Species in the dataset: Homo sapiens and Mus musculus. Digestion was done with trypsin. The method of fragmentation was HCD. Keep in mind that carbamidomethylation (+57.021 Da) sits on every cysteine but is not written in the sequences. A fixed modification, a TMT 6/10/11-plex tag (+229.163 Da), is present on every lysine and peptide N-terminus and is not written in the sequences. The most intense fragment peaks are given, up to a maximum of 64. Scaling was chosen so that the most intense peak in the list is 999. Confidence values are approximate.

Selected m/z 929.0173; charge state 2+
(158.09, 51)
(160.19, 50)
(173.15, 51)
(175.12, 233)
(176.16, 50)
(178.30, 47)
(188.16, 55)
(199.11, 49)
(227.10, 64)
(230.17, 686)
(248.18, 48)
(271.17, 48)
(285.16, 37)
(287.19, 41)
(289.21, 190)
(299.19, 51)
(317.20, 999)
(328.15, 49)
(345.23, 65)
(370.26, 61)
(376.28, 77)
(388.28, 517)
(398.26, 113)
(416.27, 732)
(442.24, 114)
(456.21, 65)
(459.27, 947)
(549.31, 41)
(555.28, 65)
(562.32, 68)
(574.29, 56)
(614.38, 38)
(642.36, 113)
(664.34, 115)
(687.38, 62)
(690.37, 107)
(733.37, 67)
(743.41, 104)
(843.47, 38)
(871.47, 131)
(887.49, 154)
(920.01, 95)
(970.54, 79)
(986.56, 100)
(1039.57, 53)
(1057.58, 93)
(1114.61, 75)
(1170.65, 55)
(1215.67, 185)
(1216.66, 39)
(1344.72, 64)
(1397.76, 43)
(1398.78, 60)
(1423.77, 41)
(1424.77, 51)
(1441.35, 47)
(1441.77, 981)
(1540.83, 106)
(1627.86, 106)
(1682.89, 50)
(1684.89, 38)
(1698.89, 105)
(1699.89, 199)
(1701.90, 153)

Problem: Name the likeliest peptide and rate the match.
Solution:
- SVPETQVSILDNGLR: 99%

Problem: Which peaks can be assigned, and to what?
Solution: 158.09 -> y1-NH3, 175.12 -> y1, 199.11 -> internal PE-CO, 227.10 -> internal PE, 230.17 -> cleaved tag, 271.17 -> y2-NH3, 285.16 -> internal NGL, 289.21 -> a1, 317.20 -> b1, 328.15 -> internal PET, 345.23 -> y3, 388.28 -> a2, 398.26 -> b2-H2O, 416.27 -> b2, 442.24 -> y4-NH3, 456.21 -> internal PETQ, 459.27 -> y4, 555.28 -> internal PETQV, 574.29 -> y5, 642.36 -> b4, 664.34 -> y12-NH3²⁺, 687.38 -> y6, 743.41 -> b5, 843.47 -> a6, 871.47 -> b6, 887.49 -> y8, 920.01 -> precursor-H2O²⁺, 970.54 -> b7, 986.56 -> y9, 1039.57 -> b8-H2O, 1057.58 -> b8, 1114.61 -> y10, 1170.65 -> b9, 1215.67 -> y11, 1344.72 -> y12, 1398.78 -> b11, 1423.77 -> y13-H2O, 1424.77 -> y13-H2O iso1, 1441.77 -> y13, 1540.83 -> y14, 1682.89 -> b14

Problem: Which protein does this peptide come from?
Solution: Cytochrome b-c1 complex subunit 1, mitochondrial (Uqcrc1, Q9CZ13, Mus musculus), residues 44 to 58.

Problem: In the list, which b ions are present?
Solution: b1, b2, b4, b5, b6, b7, b8, b9, b11 and b14.